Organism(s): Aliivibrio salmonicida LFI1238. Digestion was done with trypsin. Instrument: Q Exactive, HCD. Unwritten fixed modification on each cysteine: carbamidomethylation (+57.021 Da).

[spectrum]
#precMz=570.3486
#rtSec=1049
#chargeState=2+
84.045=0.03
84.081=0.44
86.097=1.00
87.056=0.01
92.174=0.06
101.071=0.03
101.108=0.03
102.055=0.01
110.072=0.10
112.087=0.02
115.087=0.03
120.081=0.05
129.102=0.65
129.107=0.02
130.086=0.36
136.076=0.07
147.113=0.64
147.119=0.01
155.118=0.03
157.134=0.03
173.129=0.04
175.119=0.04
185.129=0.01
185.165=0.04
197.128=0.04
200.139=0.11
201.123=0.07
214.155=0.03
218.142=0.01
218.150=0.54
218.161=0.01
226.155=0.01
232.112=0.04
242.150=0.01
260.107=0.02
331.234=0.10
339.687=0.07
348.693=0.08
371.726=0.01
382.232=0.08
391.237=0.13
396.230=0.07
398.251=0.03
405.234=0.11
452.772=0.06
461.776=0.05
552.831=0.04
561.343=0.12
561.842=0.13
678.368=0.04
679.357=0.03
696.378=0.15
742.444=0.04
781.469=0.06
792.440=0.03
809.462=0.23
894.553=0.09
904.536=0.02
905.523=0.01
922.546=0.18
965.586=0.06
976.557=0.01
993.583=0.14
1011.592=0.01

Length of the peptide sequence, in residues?
Length: 10 residues.

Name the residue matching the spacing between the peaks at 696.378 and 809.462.
The gap is 113.084, which matches leucine or isoleucine (L/I), residue mass 113.084.

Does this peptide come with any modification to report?
No.

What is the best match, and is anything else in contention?
QLRPNSLLAK
Estimated confidence: 0.99

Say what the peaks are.
86.097: immonium L/I | 129.102: y1-H2O | 147.113: y1 | 218.150: y2 | 84.081: immonium K-NH3 | 130.086: y1-NH3 | 809.462: b7 | 922.546: b8 | 696.378: b6 | 993.583: b9 | 561.842: parent-H2O(2+)+i | 561.343: parent-H2O(2+) | 405.234: b7(2+) | 200.139: y2-H2O | 331.234: y3 | 894.553: a8 | 348.693: b6(2+) | 396.230: b7-H2O(2+) | 339.687: b6-H2O(2+) | 201.123: y2-NH3 | 781.469: a7 | 452.772: b8-H2O(2+) | 965.586: a9 | 461.776: b8(2+) | 678.368: b6-H2O | 742.444: y7 | 84.045: immonium Q-NH3 | 101.071: a1 | 214.155: a2 | 398.251: b3 | 679.357: b6-NH3 | 101.108: immonium K | 157.134: internal-LA-CO | 792.440: b7-NH3 | 904.536: b8-H2O | 112.087: immonium R-NH3 | 87.056: immonium N | 976.557: b9-NH3 | 185.129: internal-LA | 905.523: b8-NH3 | 242.150: b2 | 371.726: y7(2+)

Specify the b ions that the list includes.
b2, b3, b6, b7, b8 and b9.

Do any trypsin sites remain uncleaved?
There are none.

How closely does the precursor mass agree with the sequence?
Calc. m/z 570.3484, error +0.4 ppm.